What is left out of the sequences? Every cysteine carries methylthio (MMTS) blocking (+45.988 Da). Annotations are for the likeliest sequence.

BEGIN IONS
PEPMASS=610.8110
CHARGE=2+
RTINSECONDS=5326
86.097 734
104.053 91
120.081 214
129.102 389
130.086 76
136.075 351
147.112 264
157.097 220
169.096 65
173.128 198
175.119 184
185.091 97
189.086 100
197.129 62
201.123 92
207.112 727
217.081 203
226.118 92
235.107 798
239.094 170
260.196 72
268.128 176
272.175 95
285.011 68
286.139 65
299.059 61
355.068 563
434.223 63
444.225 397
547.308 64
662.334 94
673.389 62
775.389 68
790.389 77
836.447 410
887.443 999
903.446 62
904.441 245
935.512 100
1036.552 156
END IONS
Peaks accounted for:
  86.10 immonium L/I
  120.08 immonium F
  129.10 y1-H2O
  130.09 y1-NH3
  147.11 y1
  189.09 int. ES-CO
  197.13 int. VP
  201.12 y2-NH3
  207.11 a2
  217.08 int. ES
  226.12 int. PQ
  235.11 b2
  434.22 y4
  444.23 y8++
  547.31 y5
  662.33 y6
  790.39 y7
  887.44 y8
Interpretation: SFVPQDLESAK (confidence 99%)
Modified residues: none
Elemental formula: C54H85N13O19
Monoisotopic mass: 1219.6085 Da
Error: -0.8 ppm
Explained intensity: 60%
Backbone bonds with an ion: 7 of 10
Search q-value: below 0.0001
Protein: Morphogenesis-related protein MSB1 (MSB1, P21339)
Protein positions: 282-292
Protein's organism: Saccharomyces cerevisiae
Residues whose order the peaks leave open: S1-F2, E8-A10
Probable co-eluting peptide: SPTVYDNAILK (2+), giving b2 185.09, y2 260.20, b3 286.14, y6 673.39, y7 836.45, y8 935.51

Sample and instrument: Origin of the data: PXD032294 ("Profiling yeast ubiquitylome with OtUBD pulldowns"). Sample: Saccharomyces cerevisiae. Experimental condition: material: whole cell lysate, affinity pulldown eluate; medium: YPD; time: mid-exponential phase. Peptides were generated by digestion with trypsin. Data acquired on Q Exactive.